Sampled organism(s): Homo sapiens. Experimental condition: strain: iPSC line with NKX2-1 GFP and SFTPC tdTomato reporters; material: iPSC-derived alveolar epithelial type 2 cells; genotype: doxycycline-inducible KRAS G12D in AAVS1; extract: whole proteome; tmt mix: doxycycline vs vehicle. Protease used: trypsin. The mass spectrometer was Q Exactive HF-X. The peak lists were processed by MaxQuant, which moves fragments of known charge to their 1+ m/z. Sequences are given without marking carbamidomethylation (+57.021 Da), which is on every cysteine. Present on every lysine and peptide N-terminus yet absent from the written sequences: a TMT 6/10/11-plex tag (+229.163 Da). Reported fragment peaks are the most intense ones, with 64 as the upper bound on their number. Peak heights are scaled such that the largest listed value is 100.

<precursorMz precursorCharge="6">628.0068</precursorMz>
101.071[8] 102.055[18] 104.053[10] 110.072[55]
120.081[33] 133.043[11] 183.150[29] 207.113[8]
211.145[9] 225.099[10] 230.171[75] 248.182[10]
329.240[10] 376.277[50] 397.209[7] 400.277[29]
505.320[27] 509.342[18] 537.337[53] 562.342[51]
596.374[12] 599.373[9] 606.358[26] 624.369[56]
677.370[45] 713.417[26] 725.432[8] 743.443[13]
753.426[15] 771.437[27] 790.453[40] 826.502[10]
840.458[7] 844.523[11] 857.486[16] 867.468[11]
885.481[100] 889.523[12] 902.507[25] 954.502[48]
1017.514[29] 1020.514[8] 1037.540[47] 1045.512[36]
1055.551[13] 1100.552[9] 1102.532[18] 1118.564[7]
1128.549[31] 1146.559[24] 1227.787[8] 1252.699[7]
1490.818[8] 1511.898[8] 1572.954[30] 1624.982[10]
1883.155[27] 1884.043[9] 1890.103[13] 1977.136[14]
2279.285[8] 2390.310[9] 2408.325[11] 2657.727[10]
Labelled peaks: 376.277 y1 +K, 505.320 y2 +E, 562.342 y3 +G, 677.370 y4 +D, 790.453 y5 +I, 889.523 y6 +V, 1511.898 y9 +KQH, 1624.982 y10 +L, 1890.103 y12 +HQ, 1977.136 y13 +S, 329.240 b1 +V, 400.277 b2 +A, 537.337 b3 +H, 624.369 b4 +S, 771.437 b5 +F, 885.481 b6 +N, 1045.512 b7 +C, 1146.559 b8 +T, 2390.310 y17-NH3, 606.358 b4-H2O, 753.426 b5-H2O, 867.468 b6-H2O, 1128.549 b8-H2O, 509.342 a3, 596.374 a4, 743.443 a5, 857.486 a6, 1017.514 a7, 1118.564 a8, 183.150 int PI-CO, 211.145 int PI, 225.099 int HS, 397.209 int PIEG, 101.071 Q immonium, 102.055 E immonium, 104.053 M immonium, 110.072 H immonium, 120.081 F immonium, 133.043 C(cam) immonium, 230.171 tag ion
Rank 1: VAHSFNCTPIEGMLSHQLKQHVIDGEK (secure)
Mods: only the fixed ones | Chemical formula: C157[13C]12H271N42[15N]3O47S2 | Calculated monoisotopic mass: 3761.9954 Da | Protein match: Proliferation-associated protein 2G4 (PA2G4, Q9UQ80) | Protein positions: 173-199 | Species: Homo sapiens | Observed mass: 3761.997 Da